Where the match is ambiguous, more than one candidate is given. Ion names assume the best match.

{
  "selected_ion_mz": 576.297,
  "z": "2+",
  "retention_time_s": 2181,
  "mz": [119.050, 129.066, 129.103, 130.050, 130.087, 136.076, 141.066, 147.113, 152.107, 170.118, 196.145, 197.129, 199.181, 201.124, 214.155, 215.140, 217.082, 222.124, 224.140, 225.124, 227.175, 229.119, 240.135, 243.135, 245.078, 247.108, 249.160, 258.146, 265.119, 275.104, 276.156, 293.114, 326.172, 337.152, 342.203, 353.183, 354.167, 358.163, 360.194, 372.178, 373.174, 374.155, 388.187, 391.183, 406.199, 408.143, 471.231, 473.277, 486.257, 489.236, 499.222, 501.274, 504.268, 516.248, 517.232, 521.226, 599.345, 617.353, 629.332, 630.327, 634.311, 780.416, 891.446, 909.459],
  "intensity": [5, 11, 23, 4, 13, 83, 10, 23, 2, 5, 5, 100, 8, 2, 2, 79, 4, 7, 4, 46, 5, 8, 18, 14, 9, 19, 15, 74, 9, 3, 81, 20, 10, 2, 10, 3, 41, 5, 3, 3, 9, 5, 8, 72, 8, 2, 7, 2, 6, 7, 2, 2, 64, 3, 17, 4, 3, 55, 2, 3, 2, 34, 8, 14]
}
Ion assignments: immonium Y 136.076 | y2 276.156 | a2 215.140 | y2-H2O 258.146 | y3 391.183 | y4 504.268 | y5 617.353 | b2-H2O 225.124 | b3-H2O 354.167 | y6 780.416 | y1-H2O 129.103 | y1 147.113 | EY internal 293.114 | b4-H2O 517.232 | y7 909.459 | b2 243.135 | y1-NH3 130.087 | LID internal 342.203 | y3-H2O 373.174 | EY-CO internal 265.119 | DE internal 245.078 | y7-H2O 891.446 | ID internal 229.119 | LEY-H2O internal 388.187 | LI-CO internal 199.181 | LEY internal 406.199 | y4-H2O 486.257 | IDE internal 358.163 | LI internal 227.175 | y3-NH3 374.155 | DE-CO internal 217.082 | EY-H2O internal 275.104 | y5-H2O 599.345 | b3 372.178 | ID-CO internal 201.124
Top candidate: Q(deam)LEYLIDEK (confidence 99%)
Monoisotopic mass: 1150.5758 Da; Cleavages seen: 7 of 8; From protein: Tyrosine aminotransferase (TAT, P17735); Residues: 200-208; Taxon: Homo sapiens; Measured neutral mass: 1150.579 Da; Residues the ladder does not order: Q1-L2

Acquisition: The specimen is from Homo sapiens. Enzymatic digestion was performed using trypsin. For these spectra the fragmentation method was HCD.